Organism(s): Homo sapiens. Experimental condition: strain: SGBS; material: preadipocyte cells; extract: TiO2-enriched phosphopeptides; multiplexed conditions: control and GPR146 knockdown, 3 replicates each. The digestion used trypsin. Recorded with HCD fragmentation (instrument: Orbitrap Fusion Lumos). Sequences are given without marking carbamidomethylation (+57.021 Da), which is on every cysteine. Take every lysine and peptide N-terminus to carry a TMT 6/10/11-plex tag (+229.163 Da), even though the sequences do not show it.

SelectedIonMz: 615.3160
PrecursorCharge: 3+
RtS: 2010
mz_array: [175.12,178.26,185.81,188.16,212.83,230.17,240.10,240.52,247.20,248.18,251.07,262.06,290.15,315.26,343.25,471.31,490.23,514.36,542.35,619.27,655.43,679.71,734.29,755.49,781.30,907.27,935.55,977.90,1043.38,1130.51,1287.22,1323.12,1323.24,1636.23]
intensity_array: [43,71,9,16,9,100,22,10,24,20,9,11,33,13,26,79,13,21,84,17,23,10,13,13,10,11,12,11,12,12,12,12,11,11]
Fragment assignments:
- y_1+ +R, 175.12
- y_2+ +D, 290.15
- y_4+ +AE, 490.23
- y_5+ +E, 619.27
- y_6+ +D, 734.29
- b_1+ +I, 343.25
- b_2+ +Q, 471.31
- b_3+ +A, 542.35
- b_4+ +L, 655.43
- a_1+, 315.26
- a_3+, 514.36
- tag ion, 230.17
Interpretation: IQALQQQADEAEDR
Est. probability: 99%
Modifications: only the fixed ones
Chemical formula: C73[13C]4H127N22[15N]O29
Precursor mass error: -0.7 ppm
Share of listed intensity explained: 58%
Source protein: Tropomyosin alpha-4 chain (TPM4, P67936)
Organism: Homo sapiens